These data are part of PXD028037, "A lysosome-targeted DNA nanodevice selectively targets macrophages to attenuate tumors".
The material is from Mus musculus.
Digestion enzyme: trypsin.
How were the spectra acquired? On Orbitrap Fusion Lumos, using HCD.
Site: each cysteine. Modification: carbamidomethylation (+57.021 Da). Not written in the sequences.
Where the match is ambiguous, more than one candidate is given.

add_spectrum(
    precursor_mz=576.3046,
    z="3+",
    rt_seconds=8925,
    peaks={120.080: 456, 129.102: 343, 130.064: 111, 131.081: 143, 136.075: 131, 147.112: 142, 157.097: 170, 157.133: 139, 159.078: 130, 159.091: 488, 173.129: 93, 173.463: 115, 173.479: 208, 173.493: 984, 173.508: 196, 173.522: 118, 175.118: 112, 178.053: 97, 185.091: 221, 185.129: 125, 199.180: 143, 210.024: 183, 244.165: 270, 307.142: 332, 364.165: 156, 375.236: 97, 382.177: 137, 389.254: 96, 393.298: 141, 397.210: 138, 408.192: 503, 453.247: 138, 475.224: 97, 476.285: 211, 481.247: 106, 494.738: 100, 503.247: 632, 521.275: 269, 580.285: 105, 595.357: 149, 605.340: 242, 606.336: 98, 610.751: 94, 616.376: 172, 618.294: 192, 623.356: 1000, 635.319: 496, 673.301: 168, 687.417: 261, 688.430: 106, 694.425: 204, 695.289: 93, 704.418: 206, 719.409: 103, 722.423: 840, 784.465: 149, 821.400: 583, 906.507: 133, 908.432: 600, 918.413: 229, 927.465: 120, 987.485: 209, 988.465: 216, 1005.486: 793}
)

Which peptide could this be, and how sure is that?
KLFSFVPSWNLTCK [99%]

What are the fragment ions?
147.112 y(1), 307.142 y(2), 408.192 y(3), 521.275 y(4), 635.319 y(5), 821.400 y(6), 908.432 y(7), 1005.486 y(8), 503.247 y(8)++, 389.254 b(3), 476.285 b(4), 623.356 b(5), 722.423 b(6), 906.507 b(8), 129.102 y(1)-H2O, 618.294 y(5)-NH3, 987.485 y(8)-H2O, 988.465 y(8)-NH3, 494.738 y(8)-NH3++, 605.340 b(5)-H2O, 606.336 b(5)-NH3, 704.418 b(6)-H2O, 595.357 a(5), 694.425 a(6), 157.097 int(PS-CO), 185.091 int(PS), 364.165 int(FSF-H2O), 382.177 int(FSF), 481.247 int(FSFV), 120.080 F immonium, 159.091 W immonium

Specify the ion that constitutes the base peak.
The signal at m/z 623.356 is annotated b(5): the first 5 residues (KLFSF), charge 1+.

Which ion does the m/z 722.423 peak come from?
Peak m/z 722.423 -> b(6): the first 6 residues (KLFSFV), charge 1+.

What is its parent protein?
Apoptosis-associated speck-like protein containing a CARD (Pycard, Q9EPB4), residues 159 to 172.